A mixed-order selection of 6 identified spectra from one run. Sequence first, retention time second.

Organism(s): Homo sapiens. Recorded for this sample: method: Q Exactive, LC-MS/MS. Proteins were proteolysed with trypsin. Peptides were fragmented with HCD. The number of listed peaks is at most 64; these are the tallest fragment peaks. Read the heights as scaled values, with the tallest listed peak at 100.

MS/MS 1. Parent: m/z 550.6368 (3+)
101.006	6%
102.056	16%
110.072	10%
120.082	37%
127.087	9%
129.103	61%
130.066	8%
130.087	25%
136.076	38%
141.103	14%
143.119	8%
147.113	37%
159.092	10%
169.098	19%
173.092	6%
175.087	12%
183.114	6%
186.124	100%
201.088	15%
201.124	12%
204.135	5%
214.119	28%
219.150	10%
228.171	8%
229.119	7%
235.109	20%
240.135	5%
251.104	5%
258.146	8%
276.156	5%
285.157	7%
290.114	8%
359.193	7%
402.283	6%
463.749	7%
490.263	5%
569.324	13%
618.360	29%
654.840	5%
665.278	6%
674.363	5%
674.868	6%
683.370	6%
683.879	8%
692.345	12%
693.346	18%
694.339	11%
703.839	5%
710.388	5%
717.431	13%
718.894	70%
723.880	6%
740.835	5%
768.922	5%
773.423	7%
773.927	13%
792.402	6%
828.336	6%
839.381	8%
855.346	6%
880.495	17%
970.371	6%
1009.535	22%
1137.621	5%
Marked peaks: y1+ +K = 147.113, y3+ +RV = 402.283, y5+ +SE = 618.360, y6+ +V = 717.431, y7+ +Y = 880.495, y8+ +E = 1009.535, y9+ +K = 1137.621, y9++ = 569.324, y11++ +EV = 683.370, y12++ +A = 718.894, b2+ +NV = 214.119, b3+ +A = 285.157, y1-H2O+ = 129.103, y1-NH3+ = 130.087, y2-H2O+ = 228.171, y11-H2O++ = 674.363, y11-NH3++ = 674.868, a2+ = 186.124, internal AE-CO = 173.092, internal AE = 201.088, internal EV-CO = 201.124, internal EV = 229.119, internal KE-H2O = 240.135, internal KE = 258.146, imm E = 102.056, imm Y = 136.076
Peptide call: NVAEVKEYVSERVK, very strong, 99%
Recorded at 84.1 min

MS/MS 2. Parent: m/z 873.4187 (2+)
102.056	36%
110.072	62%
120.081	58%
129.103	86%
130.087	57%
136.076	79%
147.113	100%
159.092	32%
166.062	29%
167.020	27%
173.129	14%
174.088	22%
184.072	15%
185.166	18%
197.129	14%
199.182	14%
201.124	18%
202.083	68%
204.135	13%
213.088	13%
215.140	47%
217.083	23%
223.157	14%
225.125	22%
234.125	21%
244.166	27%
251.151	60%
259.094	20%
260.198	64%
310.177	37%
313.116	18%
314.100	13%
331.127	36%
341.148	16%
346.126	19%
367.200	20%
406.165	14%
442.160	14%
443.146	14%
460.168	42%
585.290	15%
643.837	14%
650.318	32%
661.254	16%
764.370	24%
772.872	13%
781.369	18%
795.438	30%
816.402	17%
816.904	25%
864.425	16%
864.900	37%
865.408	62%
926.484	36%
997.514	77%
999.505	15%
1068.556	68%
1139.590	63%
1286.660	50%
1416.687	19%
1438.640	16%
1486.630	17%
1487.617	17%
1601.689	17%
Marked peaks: y1+ +K = 147.113, y2+ +L = 260.198, y6+ = 795.438, y7+ +M = 926.484, y8+ +A = 997.514, y9+ +A = 1068.556, y10+ +A = 1139.590, y11+ +F = 1286.660, y11++ = 643.837, y13++ +EE = 772.872, b2+ +NS = 202.083, b3+ +E = 331.127, b4+ +E = 460.168, b13+ = 1486.630, y1-H2O+ = 129.103, y1-NH3+ = 130.087, y13-NH3++ = 764.370, b2-H2O+ = 184.072, b3-H2O+ = 313.116, b3-NH3+ = 314.100, b4-H2O+ = 442.160, b4-NH3+ = 443.146, b6-NH3+ = 661.254, a2+ = 174.088, precursor-NH3++ = 864.900, internal SE = 217.083, internal EE = 259.094, internal SEE = 346.126, internal EEF = 406.165, imm E = 102.056, imm F = 120.081, imm Y = 136.076, precursor-NH3++ isotope = 865.408
Peptide call: NSEEFAAAMSRYELK, very strong, 99%
Recorded at 116.5 min

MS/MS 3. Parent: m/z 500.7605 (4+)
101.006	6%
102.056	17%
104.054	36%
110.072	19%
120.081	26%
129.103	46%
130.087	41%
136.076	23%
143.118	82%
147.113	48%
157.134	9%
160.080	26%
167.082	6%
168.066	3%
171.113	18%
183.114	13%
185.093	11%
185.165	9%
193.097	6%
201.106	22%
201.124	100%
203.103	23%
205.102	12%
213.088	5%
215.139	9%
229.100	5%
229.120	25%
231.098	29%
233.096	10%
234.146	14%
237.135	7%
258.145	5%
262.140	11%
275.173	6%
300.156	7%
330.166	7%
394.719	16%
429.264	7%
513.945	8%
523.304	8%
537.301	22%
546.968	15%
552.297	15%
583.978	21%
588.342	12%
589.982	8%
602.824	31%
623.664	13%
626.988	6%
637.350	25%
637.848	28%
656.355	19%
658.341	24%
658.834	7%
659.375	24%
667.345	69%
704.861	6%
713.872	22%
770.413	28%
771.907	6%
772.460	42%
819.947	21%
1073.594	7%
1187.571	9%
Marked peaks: y1+ +K = 147.113, y2+ +S = 234.146, y9++ = 523.304, y11++ +HE = 656.355, y12++ +D = 713.872, y13++ +L = 770.413, y13+++ = 513.945, y14++ +V = 819.947, y14+++ = 546.968, y15+++ +E = 589.982, y16+++ +T = 623.664, b2+ +MT = 233.096, y1-H2O+ = 129.103, y1-NH3+ = 130.087, y12-H2O++ = 704.861, a2+ = 205.102, precursor+++ = 667.345, internal TEV = 330.166, imm E = 102.056, imm M = 104.054, imm H = 110.072
Peptide call: MTEVLDHEERVISNLSK, very strong, 99%
Recorded at 109.6 min

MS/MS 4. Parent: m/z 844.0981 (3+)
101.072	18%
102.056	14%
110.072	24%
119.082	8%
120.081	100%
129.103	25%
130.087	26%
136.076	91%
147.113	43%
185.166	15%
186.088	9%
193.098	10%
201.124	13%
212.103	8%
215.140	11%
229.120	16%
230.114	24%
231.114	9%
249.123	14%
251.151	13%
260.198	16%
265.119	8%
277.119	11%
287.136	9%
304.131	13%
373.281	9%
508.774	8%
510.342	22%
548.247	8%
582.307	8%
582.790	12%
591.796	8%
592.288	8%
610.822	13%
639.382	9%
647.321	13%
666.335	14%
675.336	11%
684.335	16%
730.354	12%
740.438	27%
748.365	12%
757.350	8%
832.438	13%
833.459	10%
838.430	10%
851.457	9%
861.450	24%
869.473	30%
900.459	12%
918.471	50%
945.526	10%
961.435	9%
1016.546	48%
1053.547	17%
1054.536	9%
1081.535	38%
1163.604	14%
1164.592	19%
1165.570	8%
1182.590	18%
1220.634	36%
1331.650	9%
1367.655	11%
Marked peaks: y1+ +K = 147.113, y2+ +L = 260.198, y3+ +L = 373.281, y4+ +H = 510.342, y5+ +E = 639.382, y6+ +T = 740.438, y7+ +E = 869.473, y8+ +F = 1016.546, y8++ = 508.774, y9+ +F = 1163.604, y9++ = 582.307, y10+ +G = 1220.634, y10++ = 610.822, b2+ +EF = 277.119, b4+ +DR = 548.247, b5+ +V = 647.321, b6+ +T = 748.365, b7+ +L = 861.450, b8+ +G = 918.471, b9+ +Y = 1081.535, b10+ +T = 1182.590, b10++ = 591.796, b12+ +QG = 1367.655, b12++ = 684.335, y1-H2O+ = 129.103, y1-NH3+ = 130.087, y7-H2O+ = 851.457, y11-NH3++ = 666.335, b6-H2O+ = 730.354, b8-H2O+ = 900.459, b10-NH3+ = 1165.570, b10-H2O++ = 582.790, b12-H2O++ = 675.336, a1+ = 102.056, a2+ = 249.123, a7+ = 833.459, internal QG = 186.088, internal VT = 201.124, internal TQ-H2O = 212.103, internal TL = 215.140, internal TQ = 230.114, internal HL = 251.151, internal YT = 265.119, internal TQG = 287.136, imm Q = 101.072, imm H = 110.072, imm F = 120.081, imm Y = 136.076
Peptide call: EFDRVTLGYTQGFFETEHLLK, very strong, 99%
Recorded at 175.7 min

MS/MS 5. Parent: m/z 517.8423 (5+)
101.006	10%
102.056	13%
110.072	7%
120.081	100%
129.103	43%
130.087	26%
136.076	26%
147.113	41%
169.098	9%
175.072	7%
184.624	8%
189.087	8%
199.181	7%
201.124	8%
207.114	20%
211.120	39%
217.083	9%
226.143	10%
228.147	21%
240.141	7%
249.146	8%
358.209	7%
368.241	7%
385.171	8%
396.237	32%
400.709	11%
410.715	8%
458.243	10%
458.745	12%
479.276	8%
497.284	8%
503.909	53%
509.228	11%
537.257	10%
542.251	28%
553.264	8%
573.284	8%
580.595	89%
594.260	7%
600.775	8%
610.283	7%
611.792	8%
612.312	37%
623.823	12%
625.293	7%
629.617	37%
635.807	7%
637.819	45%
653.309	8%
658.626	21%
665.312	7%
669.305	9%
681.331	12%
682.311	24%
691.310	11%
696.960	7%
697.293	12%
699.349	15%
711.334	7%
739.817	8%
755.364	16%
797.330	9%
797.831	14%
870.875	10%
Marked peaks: y1+ +K = 147.113, y5+ = 553.264, y13++ = 755.364, y13+++ = 503.909, y14+++ +D = 542.251, y15+++ +D = 580.595, y16+++ +F = 629.617, y17+++ +S = 658.626, b2+ +AR = 228.147, b4+ +PA = 396.237, b5+ +T = 497.284, b5++ = 249.146, b6+ +D = 612.312, b7+ +S = 699.349, y1-H2O+ = 129.103, y1-NH3+ = 130.087, y12-NH3++ = 665.312, b2-NH3+ = 211.120, b5-H2O+ = 479.276, b5-H2O++ = 240.141, b7-H2O+ = 681.331, b7-NH3+ = 682.311, a4+ = 368.241, internal PA = 169.098, internal TD-CO = 189.087, internal TD = 217.083, internal PATD = 385.171, imm F = 120.081, imm Y = 136.076
Peptide call: ARPATDSFDDYPPRRGDDSFGDK, very strong, 99%
Recorded at 76.6 min

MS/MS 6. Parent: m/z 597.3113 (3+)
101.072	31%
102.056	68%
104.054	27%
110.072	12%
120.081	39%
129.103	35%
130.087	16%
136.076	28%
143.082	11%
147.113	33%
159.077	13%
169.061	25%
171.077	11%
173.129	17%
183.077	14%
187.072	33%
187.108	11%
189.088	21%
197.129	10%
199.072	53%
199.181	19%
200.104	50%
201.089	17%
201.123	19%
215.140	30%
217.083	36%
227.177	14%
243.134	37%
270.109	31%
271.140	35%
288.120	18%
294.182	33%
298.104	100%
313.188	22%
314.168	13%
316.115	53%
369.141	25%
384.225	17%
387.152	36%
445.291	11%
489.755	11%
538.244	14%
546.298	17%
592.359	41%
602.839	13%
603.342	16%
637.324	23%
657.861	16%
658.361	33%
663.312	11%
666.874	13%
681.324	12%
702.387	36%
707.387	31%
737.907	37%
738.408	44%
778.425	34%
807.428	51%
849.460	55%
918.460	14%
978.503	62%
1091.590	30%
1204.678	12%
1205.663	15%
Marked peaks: y1+ +K = 147.113, y4+ +AAR = 445.291, y5+ +F = 592.359, y6+ +D = 707.387, y7+ +A = 778.425, y8+ +A = 849.460, y9+ +E = 978.503, y9++ = 489.755, y10+ +L = 1091.590, y10++ = 546.298, y11+ +L = 1204.678, y11++ = 602.839, y12++ +Q = 666.874, y13++ +A = 702.387, y14++ +A = 737.907, b2+ +[+42.0106]-GS = 187.072, b3+ +E = 316.115, b4+ +A = 387.152, y1-H2O+ = 129.103, y1-NH3+ = 130.087, y12-H2O++ = 657.861, y12-NH3++ = 658.361, b2-H2O+ = 169.061, b3-H2O+ = 298.104, b4-H2O+ = 369.141, b7-H2O+ = 681.324, a2+ = 159.077, a3+ = 288.120, internal AA = 143.082, internal EA-H2O = 183.077, internal SE-CO = 189.088, internal SE-H2O = 199.072, internal LL-CO = 199.181, internal AQ = 200.104, internal EA = 201.089, internal LE-CO = 215.140, internal SE = 217.083, internal LL = 227.177, internal LE = 243.134, internal AAQ = 271.140, internal AQL = 313.188, internal AAQL = 384.225, imm Q = 101.072, imm E = 102.056, imm F = 120.081, y11++ isotope = 603.342, y14++ isotope = 738.408
Peptide call: [+42.0106]-GSEAAQLLEAADFAARK, very strong, 99%
Recorded at 181.2 min